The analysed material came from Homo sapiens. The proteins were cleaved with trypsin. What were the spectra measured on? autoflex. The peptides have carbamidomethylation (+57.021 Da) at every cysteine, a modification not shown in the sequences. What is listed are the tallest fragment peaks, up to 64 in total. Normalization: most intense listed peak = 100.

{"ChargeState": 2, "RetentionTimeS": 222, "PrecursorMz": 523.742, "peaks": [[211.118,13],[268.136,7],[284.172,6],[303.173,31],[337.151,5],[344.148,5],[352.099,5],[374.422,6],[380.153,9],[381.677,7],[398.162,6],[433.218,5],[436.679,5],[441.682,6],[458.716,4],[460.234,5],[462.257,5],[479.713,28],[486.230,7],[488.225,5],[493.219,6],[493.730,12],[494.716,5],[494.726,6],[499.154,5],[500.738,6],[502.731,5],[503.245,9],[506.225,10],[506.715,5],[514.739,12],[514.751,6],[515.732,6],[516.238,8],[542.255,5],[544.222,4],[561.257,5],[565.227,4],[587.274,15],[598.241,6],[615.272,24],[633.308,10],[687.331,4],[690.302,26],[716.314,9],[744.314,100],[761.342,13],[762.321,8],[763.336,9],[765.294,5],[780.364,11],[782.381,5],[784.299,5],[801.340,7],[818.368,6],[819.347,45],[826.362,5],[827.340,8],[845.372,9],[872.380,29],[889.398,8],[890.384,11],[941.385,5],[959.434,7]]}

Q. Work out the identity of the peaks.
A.
- y2, 303.173
- y4, 561.257
- y5, 690.302
- y6, 819.347
- y7^2, 488.225
- b4, 486.230
- b5, 615.272
- b6, 744.314
- b7, 872.380
- y6-H2O, 801.340
- y7-NH3^2, 479.713
- b2-NH3, 211.118
- b5-NH3, 598.241
- a5, 587.274
- a6, 716.314
- prec-H2O^2, 514.739

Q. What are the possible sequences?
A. AREEEEQR, high, 99%

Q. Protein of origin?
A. Nexilin (NEXN, Q0ZGT2), residues 523 to 530.

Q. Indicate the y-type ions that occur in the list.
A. y2, y4, y5, y6 and y7.